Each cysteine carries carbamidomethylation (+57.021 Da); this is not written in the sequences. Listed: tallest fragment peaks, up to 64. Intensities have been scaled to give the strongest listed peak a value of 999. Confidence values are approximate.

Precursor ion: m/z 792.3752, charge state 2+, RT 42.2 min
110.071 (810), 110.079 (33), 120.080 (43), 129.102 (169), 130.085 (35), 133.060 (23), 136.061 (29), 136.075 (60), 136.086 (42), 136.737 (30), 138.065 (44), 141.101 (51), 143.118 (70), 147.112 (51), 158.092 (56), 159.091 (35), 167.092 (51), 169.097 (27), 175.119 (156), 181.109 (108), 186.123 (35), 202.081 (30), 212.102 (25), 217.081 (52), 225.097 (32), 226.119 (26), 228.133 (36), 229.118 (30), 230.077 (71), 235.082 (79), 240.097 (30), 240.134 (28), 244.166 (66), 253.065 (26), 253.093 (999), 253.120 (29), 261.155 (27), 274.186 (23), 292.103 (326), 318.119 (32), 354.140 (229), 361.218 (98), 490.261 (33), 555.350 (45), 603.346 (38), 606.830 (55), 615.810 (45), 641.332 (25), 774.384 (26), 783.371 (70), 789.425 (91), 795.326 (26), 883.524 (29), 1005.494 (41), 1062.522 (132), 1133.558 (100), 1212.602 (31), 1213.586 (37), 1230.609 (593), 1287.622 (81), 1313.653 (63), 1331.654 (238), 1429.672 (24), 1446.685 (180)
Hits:
1. HDTPAGSEWLESVR (prob. 0.99)
Modified residues: none
Formula: C68H102N20O24
Monoisotopic mass: 1582.7376 Da
Bond coverage: 12 of 13
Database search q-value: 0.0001
Source protein: L-rhamnose isomerase (rhaA, P58506)
Protein positions: 395-408
Species: Escherichia coli
Precursor neutral mass: 1582.736 Da
Interpreted peaks: imm. H (110.07), PA-CO internal (141.10), y1-NH3 (158.09), imm. W (159.09), PA internal (169.10), y1 (175.12), DT internal (217.08), a2 (225.10), PAG internal (226.12), b2-H2O (235.08), b2 (253.09), y2 (274.19), b3 (354.14), y3 (361.22), y4 (490.26), y5 (603.35), y11^2+ (615.81), prec-H2O^2+ (783.37), y6 (789.43), b8 (795.33), y8 (1005.49), y9 (1062.52), y10 (1133.56), y11-H2O (1212.60), y11-NH3 (1213.59), y11 (1230.61), y12-H2O (1313.65), y12 (1331.65), y13 (1446.69)

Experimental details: Taxonomy: Escherichia coli. Digest: trypsin. MS/MS on Q Exactive, fragmentation by HCD.